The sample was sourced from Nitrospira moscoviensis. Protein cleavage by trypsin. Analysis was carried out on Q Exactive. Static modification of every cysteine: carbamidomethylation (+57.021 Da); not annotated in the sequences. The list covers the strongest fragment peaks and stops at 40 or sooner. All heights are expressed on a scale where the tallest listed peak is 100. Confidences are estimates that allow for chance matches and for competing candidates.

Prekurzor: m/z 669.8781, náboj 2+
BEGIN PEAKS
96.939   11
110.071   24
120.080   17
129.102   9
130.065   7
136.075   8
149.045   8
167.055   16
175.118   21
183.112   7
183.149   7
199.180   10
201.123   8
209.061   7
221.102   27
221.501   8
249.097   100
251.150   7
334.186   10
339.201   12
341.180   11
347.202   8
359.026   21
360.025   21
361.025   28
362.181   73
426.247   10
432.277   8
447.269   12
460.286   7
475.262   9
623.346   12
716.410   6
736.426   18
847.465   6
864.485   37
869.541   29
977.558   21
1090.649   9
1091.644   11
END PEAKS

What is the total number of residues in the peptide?
It has 11 residues.

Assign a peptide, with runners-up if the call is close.
[-17.0265]-QHLIQLYIATR
Confidence: 0.99
Close rivals: nothing close

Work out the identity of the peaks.
175.118 → y1
347.202 → y3
460.286 → y4
623.346 → y5
736.426 → y6
864.485 → y7
977.558 → y8
1090.649 → y9
249.097 → b2
362.181 → b3
475.262 → b4
716.410 → b6
847.465 → y7-NH3
221.102 → a2
334.186 → a3
447.269 → a4
251.150 → int(HL)
110.071 → immonium H
136.075 → immonium Y
1091.644 → y9 isotope

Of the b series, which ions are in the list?
b2, b3, b4 and b6.

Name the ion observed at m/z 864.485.
m/z 864.485 is identified as y7, representing the last 7 residues (QLYIATR), charge 1+.